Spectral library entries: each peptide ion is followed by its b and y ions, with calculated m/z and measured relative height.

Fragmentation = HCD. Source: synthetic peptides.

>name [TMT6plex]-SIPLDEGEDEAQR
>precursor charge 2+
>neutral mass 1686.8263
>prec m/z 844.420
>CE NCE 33
|Peak m/z|Intensity|assignment|
|:-:|:-:|:-:|
|175.119|26.0|y1|
|303.178|4.0|y2|
|317.202|96.0|b1|
|374.215|22.0|y3|
|430.286|100.0|b2|
|503.257|55.0|y4|
|527.339|3.0|b3|
|618.284|12.0|y5|
|629.781|5.0|y11++|
|640.423|9.0|b4|
|747.327|1.0|y6|
|755.450|40.0|b5|
|804.348|20.0|y7|
|884.493|10.0|b6|
|933.391|51.0|y8|
|941.514|3.0|b7|
|1048.418|11.0|y9|
|1070.557|6.0|b8|
|1161.502|6.0|y10|
|1185.584|15.0|b9|
|1258.555|85.0|y11|
|1314.626|5.0|b10|
|1371.639|7.0|y12|
|1385.663|3.0|b11|
|1513.722|5.0|b12|
//

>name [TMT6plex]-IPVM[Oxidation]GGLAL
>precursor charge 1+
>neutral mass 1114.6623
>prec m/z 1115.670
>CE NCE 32
|Peak m/z|Intensity|assignment|
|:-:|:-:|:-:|
|203.139|1.0|y2|
|343.254|100.0|b1|
|440.307|7.0|b2|
|539.375|26.0|b3|
|577.301|4.0|y6|
|686.411|7.0|b4|
|743.432|3.0|b5|
|773.423|23.0|y8|
|800.454|4.0|b6|
|913.538|7.0|b7|
|984.575|7.0|b8|
//

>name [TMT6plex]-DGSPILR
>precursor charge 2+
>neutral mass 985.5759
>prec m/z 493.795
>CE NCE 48
|Peak m/z|Intensity|assignment|
|:-:|:-:|:-:|
|175.119|86.0|y1|
|288.203|9.0|y2|
|345.197|16.0|b1|
|401.287|1.0|y3|
|402.219|15.0|b2|
|489.251|100.0|b3|
|498.340|8.0|y4|
|585.372|1.0|y5|
|586.303|6.0|b4|
|642.393|27.0|y6|
|699.387|8.0|b5|
//

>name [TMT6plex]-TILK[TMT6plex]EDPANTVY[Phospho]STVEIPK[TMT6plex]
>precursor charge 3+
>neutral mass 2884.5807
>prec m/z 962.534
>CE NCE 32
|Peak m/z|Intensity|assignment|
|:-:|:-:|:-:|
|331.218|2.0|b1|
|376.276|7.0|y1|
|444.302|4.0|b2|
|457.826|1.0|b4++|
|473.328|58.0|y2|
|522.347|4.0|b5++|
|557.386|2.0|b3|
|579.860|100.0|b6++|
|586.413|9.0|y3|
|663.905|5.0|b8++|
|715.455|14.0|y4|
|720.927|12.0|b9++|
|771.451|11.0|b10++|
|814.524|6.0|y5|
|820.985|12.0|b11++|
|864.445|2.0|y13++|
|915.571|4.0|y6|
|942.500|10.0|b12++|
|986.016|1.0|b13++|
|1002.603|7.0|y7|
|1036.540|3.0|b14++|
|1086.074|3.0|b15++|
|1150.595|11.0|b16++|
|1158.714|12.0|b6|
|1207.137|4.0|b17++|
|1245.633|6.0|y8|
|1326.803|2.0|b8|
|1344.701|2.0|y9|
|1727.882|5.0|y13|
//

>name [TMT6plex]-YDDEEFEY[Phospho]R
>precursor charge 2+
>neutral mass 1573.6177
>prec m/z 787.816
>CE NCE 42
|Peak m/z|Intensity|assignment|
|:-:|:-:|:-:|
|175.119|84.0|y1|
|393.234|25.0|b1|
|418.149|100.0|y2|
|508.260|47.0|b2|
|547.191|8.0|y3|
|623.287|84.0|b3|
|694.260|30.0|y4|
|752.330|42.0|b4|
|823.302|7.0|y5|
|881.373|66.0|b5|
|952.345|21.0|y6|
|1028.441|15.0|b6|
|1067.372|20.0|y7|
|1157.484|11.0|b7|
|1182.399|6.0|y8|
|1400.513|5.0|b8|
//

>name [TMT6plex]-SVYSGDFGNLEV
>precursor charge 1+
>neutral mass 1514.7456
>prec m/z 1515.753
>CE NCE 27
|Peak m/z|Intensity|assignment|
|:-:|:-:|:-:|
|317.202|10.0|b1|
|416.271|28.0|b2|
|579.334|35.0|b3|
|666.366|32.0|b4|
|723.387|12.0|b5|
|838.414|100.0|b6|
|937.426|5.0|y9|
|985.483|42.0|b7|
|1042.504|22.0|b8|
|1100.490|10.0|y10|
|1156.547|52.0|b9|
|1269.631|51.0|b10|
|1398.674|64.0|b11|
//

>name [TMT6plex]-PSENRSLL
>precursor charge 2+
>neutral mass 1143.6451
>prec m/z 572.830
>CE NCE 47
|Peak m/z|Intensity|assignment|
|:-:|:-:|:-:|
|132.102|25.0|y1|
|245.186|13.0|y2|
|407.224|44.0|b5++|
|414.255|69.0|b2|
|450.740|14.0|b6++|
|488.319|15.0|y4|
|507.283|7.0|b7++|
|543.298|100.0|b3|
|602.362|62.0|y5|
|657.341|61.0|b4|
|731.405|8.0|y6|
|813.442|8.0|b5|
|818.437|18.0|y7|
//

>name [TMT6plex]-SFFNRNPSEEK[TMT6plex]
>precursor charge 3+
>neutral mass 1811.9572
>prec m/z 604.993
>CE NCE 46
|Peak m/z|Intensity|assignment|
|:-:|:-:|:-:|
|317.202|63.0|b1|
|376.276|62.0|y1|
|441.245|22.0|b5++|
|464.271|100.0|b2|
|498.267|7.0|b6++|
|505.318|43.0|y2|
|546.793|3.0|b7++|
|590.309|3.0|b8++|
|601.820|3.0|y8++|
|611.339|61.0|b3|
|634.361|29.0|y3|
|654.830|3.0|b9++|
|719.352|4.0|b10++|
|721.393|45.0|y4|
|725.382|51.0|b4|
|818.446|57.0|y5|
|932.489|10.0|y6|
|995.526|4.0|b6|
//

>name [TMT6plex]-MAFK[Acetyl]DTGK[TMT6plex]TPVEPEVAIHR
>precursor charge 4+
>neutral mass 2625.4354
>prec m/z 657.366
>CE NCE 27
|Peak m/z|Intensity|assignment|
|:-:|:-:|:-:|
|175.119|4.0|y1|
|248.653|1.0|y4++|
|298.187|4.0|y5++|
|312.178|6.0|y2|
|361.211|2.0|b1|
|375.215|12.0|b4++|
|411.235|100.0|y7++|
|425.262|10.0|y3|
|432.248|4.0|b2|
|432.728|6.0|b5++|
|460.597|2.0|b8+++|
|475.756|4.0|y8++|
|483.252|12.0|b6++|
|494.279|9.0|b9+++|
|496.299|23.0|y4|
|526.630|8.0|b10+++|
|554.656|2.0|y13+++|
|559.653|9.0|b11+++|
|573.817|8.0|y10++|
|579.316|8.0|b3|
|588.339|4.0|y14+++|
|595.367|22.0|y5|
|602.667|10.0|b12+++|
|624.341|2.0|y11++|
|635.018|1.0|b13+++|
|690.391|20.0|b8++|
|724.410|9.0|y6|
|732.406|11.0|y17+++|
|740.915|52.0|b9++|
|749.422|6.0|b4|
|802.970|1.0|y12++|
|821.463|59.0|y7|
|831.480|6.0|y13++|
|838.976|24.0|b11++|
|864.449|8.0|b5|
|882.004|6.0|y14++|
|903.497|68.0|b12++|
|939.518|7.0|y15++|
|950.505|10.0|y8|
|1016.545|7.0|b14++|
|1049.574|2.0|y9|
|1146.627|6.0|y10|
//

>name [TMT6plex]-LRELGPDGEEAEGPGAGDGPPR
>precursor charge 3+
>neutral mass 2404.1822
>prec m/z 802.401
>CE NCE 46
|Peak m/z|Intensity|assignment|
|:-:|:-:|:-:|
|175.119|14.0|y1|
|250.181|6.0|b2++|
|272.172|6.0|y2|
|314.703|5.0|b3++|
|343.254|8.0|b1|
|369.224|10.0|y3|
|371.245|2.0|b4++|
|399.755|4.0|b5++|
|426.246|100.0|y4|
|448.282|3.0|b6++|
|499.355|5.0|b2|
|505.795|33.0|b7++|
|534.306|6.0|b8++|
|541.273|2.0|y5|
|598.294|5.0|y6|
|598.827|11.0|b9++|
|628.398|3.0|b3|
|663.349|9.0|b10++|
|669.331|4.0|y7|
|698.867|2.0|b11++|
|726.353|9.0|y8|
|741.482|2.0|b4|
|791.899|1.0|b13++|
|798.503|3.0|b5|
|823.406|4.0|y9|
|880.427|6.0|y10|
|1009.470|1.0|y11|
|1010.583|8.0|b7|
|1067.605|2.0|b8|
|1080.507|1.0|y12|
|1196.647|2.0|b9|
|1325.690|1.0|b10|
//